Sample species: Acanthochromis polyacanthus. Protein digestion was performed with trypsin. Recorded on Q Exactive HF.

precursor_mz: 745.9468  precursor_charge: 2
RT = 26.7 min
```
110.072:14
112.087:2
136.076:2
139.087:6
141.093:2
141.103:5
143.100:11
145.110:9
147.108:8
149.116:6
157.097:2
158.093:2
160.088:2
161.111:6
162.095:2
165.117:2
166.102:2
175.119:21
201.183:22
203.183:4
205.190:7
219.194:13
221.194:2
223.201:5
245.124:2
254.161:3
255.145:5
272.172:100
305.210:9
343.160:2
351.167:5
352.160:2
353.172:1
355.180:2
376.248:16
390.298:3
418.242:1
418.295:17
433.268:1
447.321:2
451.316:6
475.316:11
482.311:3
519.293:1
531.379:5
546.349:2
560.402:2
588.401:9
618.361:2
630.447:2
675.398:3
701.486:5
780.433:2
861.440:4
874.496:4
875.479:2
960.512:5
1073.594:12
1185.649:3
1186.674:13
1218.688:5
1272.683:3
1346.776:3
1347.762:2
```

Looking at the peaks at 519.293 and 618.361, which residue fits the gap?
Here the gap is 99.068, a match for valine (V) with its residue mass of 99.068.

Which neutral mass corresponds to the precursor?
1489.879 Da [(m/z − 1.00728) × 2].

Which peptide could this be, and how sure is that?
[iTRAQ8plex]-ILVDQVTGVSR
Confidence: 0.99

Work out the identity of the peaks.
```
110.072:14 [?]
112.087:2 [immonium R-NH3]
136.076:2 [?]
139.087:6 [?]
141.093:2 [?]
141.103:5 [?]
143.100:11 [?]
145.110:9 [?]
147.108:8 [?]
149.116:6 [?]
157.097:2 [?]
158.093:2 [y1-NH3]
160.088:2 [?]
161.111:6 [?]
162.095:2 [?]
165.117:2 [?]
166.102:2 [?]
175.119:21 [y1]
201.183:22 [?]
203.183:4 [?]
205.190:7 [?]
219.194:13 [?]
221.194:2 [?]
223.201:5 [?]
245.124:2 [y2-NH3]
254.161:3 [?]
255.145:5 [?]
272.172:100 [?]
305.210:9 [intact tag]
343.160:2 [?]
351.167:5 [?]
352.160:2 [?]
353.172:1 [?]
355.180:2 [?]
376.248:16 [?]
390.298:3 [a1]
418.242:1 [y4]
418.295:17 [b1]
433.268:1 [?]
447.321:2 [?]
451.316:6 [?]
475.316:11 [?]
482.311:3 [?]
519.293:1 [y5]
531.379:5 [b2]
546.349:2 [?]
560.402:2 [?]
588.401:9 [?]
618.361:2 [y6]
630.447:2 [b3]
675.398:3 [?]
701.486:5 [?]
780.433:2 [?]
861.440:4 [y8]
874.496:4 [?]
875.479:2 [?]
960.512:5 [y9]
1073.594:12 [y10]
1185.649:3 [?]
1186.674:13 [?]
1218.688:5 [?]
1272.683:3 [?]
1346.776:3 [?]
1347.762:2 [?]
```

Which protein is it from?
ELAV-like protein (A0A3Q1H181), residues 185 to 195.

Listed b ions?
b1, b2 and b3.

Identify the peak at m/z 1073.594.
That peak, m/z 1073.594, is y10: the last 10 residues (LVDQVTGVSR), charge 1+.

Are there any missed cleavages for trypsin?
No missed cleavages.